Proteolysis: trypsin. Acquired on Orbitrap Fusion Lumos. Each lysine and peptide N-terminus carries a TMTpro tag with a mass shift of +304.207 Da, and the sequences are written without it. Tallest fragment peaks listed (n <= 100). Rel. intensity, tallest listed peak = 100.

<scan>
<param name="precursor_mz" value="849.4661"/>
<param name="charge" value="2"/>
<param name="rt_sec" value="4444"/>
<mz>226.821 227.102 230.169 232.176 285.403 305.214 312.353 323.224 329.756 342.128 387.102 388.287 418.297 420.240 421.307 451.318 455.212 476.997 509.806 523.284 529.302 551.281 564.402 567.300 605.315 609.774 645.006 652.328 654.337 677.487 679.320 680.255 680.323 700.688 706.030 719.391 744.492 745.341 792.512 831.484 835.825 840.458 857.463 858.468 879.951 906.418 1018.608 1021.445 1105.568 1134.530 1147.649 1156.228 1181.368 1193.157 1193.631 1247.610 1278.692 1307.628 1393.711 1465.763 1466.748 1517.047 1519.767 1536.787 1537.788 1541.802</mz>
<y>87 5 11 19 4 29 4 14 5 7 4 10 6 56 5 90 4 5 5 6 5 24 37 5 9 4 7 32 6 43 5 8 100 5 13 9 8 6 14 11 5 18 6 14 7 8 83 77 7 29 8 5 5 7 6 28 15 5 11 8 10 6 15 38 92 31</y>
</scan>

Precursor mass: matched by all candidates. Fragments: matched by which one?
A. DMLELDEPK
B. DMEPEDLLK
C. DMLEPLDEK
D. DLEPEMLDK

Option: B; peptide: DMEPEDLLK. Count the b and y ions that match: 6 for A, 15 for B, 6 for C and 4 for D.

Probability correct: 99%
What each peak is:
mz,ion
227.10,EP internal
305.21,whole tag
342.13,PED internal
420.24,b_1
451.32,y_1
455.21,PEDL internal
509.81,y_6^2
523.28,a_2
551.28,b_2
564.40,y_2
652.33,a_3
677.49,y_3
680.32,b_3
792.51,y_4
840.46,precursor-H2O^2
906.42,b_5
1018.61,y_6
1021.45,b_6
1134.53,b_7
1147.65,y_7
1247.61,b_8
1278.69,y_8